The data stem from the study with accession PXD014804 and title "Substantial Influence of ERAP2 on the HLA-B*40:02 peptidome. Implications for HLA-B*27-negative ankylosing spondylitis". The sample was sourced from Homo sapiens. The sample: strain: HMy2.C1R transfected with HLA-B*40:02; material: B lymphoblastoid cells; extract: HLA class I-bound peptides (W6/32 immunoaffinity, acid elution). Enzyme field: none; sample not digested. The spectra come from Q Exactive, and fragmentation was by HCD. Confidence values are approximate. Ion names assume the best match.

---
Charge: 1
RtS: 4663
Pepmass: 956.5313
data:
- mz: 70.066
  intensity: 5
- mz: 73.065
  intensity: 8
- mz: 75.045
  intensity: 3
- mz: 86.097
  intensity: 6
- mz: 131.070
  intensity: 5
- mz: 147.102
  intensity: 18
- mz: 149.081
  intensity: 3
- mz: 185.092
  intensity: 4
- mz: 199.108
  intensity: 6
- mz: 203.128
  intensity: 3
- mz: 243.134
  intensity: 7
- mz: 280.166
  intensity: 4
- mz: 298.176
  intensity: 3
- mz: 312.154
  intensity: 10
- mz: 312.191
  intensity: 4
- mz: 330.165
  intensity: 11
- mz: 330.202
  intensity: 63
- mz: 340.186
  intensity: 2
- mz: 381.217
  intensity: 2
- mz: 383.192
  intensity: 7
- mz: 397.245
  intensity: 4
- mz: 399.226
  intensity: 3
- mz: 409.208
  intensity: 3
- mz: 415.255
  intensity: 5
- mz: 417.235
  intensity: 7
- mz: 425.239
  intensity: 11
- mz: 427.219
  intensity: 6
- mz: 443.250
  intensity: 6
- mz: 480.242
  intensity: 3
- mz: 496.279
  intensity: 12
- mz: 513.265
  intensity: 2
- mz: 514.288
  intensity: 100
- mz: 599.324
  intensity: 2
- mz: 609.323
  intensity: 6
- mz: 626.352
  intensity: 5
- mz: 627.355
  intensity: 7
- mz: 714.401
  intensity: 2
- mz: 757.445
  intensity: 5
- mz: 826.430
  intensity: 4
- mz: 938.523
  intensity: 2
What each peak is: y3 +PTL (330.202); y4 +S (417.235); y5 +P (514.288); y7 +SL (714.401); b2 +LE (243.134); b3 +S (330.165); b4 +L (443.250); y3-H2O (312.191); y4-H2O (399.226); y5-H2O (496.279); b4-H2O (425.239); b6-H2O (609.323); a4 (415.255); precursor-H2O (938.523); PS internal (185.092); PT internal (199.108); SLP-H2O internal (280.166); SLP internal (298.176); PSPT internal (383.192); ESLP internal (427.219); Imm-P (70.066); Imm-L/I (86.097)
Best hit: LESLPSPTL
Confidence: firm
PTMs: none
Formula: C43H73N9O15
Theoretical neutral mass: 955.5226 Da
Mass error: +1.5 ppm
Protein match: Lymphocyte function-associated antigen 3 (CD58, P19256)
Position in protein: 121-129
Order not fixed by the main ion series: L1-E2, P7-L9